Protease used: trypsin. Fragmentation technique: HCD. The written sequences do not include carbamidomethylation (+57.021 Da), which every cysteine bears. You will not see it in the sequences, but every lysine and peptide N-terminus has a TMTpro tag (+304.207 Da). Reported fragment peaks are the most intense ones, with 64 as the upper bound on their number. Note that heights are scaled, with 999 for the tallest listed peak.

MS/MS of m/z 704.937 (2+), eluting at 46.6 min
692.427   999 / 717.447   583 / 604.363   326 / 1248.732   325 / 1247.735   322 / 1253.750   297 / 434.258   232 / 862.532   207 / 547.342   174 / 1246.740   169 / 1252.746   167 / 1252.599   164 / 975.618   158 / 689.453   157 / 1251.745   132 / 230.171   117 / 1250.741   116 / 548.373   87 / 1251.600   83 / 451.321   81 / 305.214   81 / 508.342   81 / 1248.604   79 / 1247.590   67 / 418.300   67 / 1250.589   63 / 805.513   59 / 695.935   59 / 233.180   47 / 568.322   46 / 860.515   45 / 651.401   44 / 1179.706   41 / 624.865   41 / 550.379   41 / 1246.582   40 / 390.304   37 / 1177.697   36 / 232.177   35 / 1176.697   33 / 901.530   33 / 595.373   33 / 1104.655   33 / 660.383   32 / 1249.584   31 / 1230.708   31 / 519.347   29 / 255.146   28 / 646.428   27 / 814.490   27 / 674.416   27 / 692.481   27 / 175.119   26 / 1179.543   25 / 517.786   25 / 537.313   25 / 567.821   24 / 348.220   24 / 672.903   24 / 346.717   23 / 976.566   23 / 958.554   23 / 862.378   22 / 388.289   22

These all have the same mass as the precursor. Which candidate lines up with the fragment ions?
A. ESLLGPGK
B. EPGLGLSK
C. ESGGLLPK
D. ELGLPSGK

ELGLPSGK, listed as D.

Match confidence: almost certain, 99%
Matched peaks: 692.427 [y4]; 717.447 [b4]; 604.363 [b3]; 434.258 [b1]; 862.532 [y6]; 547.342 [b2]; 975.618 [y7]; 689.453 [a4]; 451.321 [y1]; 305.214 [cleaved tag]; 508.342 [y2]; 805.513 [y5]; 695.935 [precursor-H2O++]; 901.530 [b6]; 595.373 [y3]; 519.347 [a2]; 674.416 [y4-H2O]; 346.717 [y4++]; 958.554 [b7]